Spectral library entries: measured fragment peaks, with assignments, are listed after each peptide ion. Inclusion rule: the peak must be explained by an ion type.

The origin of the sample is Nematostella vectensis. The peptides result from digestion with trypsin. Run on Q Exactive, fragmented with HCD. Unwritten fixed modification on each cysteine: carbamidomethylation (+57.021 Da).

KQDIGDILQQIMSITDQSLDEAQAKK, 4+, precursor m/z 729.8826
m/z = 1533.781 relInt = 0.105 id = y14
m/z = 1333.655 relInt = 0.327 id = y12
m/z = 1232.613 relInt = 0.193 id = y11
m/z = 1139.607 relInt = 0.259 id = b10
m/z = 1117.582 relInt = 0.138 id = y10
m/z = 1100.557 relInt = 0.112 id = y10-NH3
m/z = 1017.512 relInt = 0.102 id = y18^2
m/z = 1009.000 relInt = 0.192 id = y18-NH3^2
m/z = 989.527 relInt = 0.320 id = y9
m/z = 953.984 relInt = 0.177 id = y17^2 13C
m/z = 953.476 relInt = 0.114 id = y17^2
m/z = 944.971 relInt = 0.199 id = y17-NH3^2
m/z = 902.497 relInt = 0.153 id = y8
m/z = 889.453 relInt = 0.282 id = y16^2
m/z = 883.486 relInt = 0.462 id = b8
m/z = 832.912 relInt = 0.661 id = y15^2
m/z = 789.411 relInt = 0.257 id = y7
m/z = 770.404 relInt = 1.000 id = b7
m/z = 767.390 relInt = 0.466 id = y14^2
m/z = 724.375 relInt = 0.178 id = y13^2 13C
m/z = 723.870 relInt = 0.149 id = y13^2
m/z = 674.380 relInt = 0.185 id = y6
m/z = 667.331 relInt = 0.347 id = y12^2
m/z = 657.321 relInt = 0.463 id = b6
m/z = 570.306 relInt = 0.175 id = b10^2
m/z = 257.125 relInt = 0.121 id = int. QQ
m/z = 242.150 relInt = 0.274 id = int. LQ
m/z = 201.124 relInt = 0.192 id = int. SI
How sure: near certain, 99%

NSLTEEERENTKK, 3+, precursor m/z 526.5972
m/z = 732.369 relInt = 0.196 id = y12^2
m/z = 688.856 relInt = 0.544 id = y11^2
m/z = 680.343 relInt = 0.068 id = y11-NH3^2
m/z = 632.310 relInt = 0.933 id = y10^2
m/z = 623.808 relInt = 0.092 id = y10-H2O^2 13C
m/z = 623.306 relInt = 0.090 id = y10-H2O^2
m/z = 581.790 relInt = 0.267 id = y9^2
m/z = 572.781 relInt = 0.110 id = y9-H2O^2
m/z = 517.262 relInt = 0.245 id = y8^2
m/z = 452.746 relInt = 0.229 id = y7^2
m/z = 315.166 relInt = 0.111 id = b3
m/z = 202.082 relInt = 0.307 id = b2
m/z = 184.072 relInt = 0.071 id = b2-H2O
m/z = 174.087 relInt = 0.367 id = a2
m/z = 147.113 relInt = 0.418 id = y1
m/z = 130.086 relInt = 0.269 id = y1-NH3
m/z = 129.102 relInt = 1.000 id = y1-H2O
How sure: near certain, 99%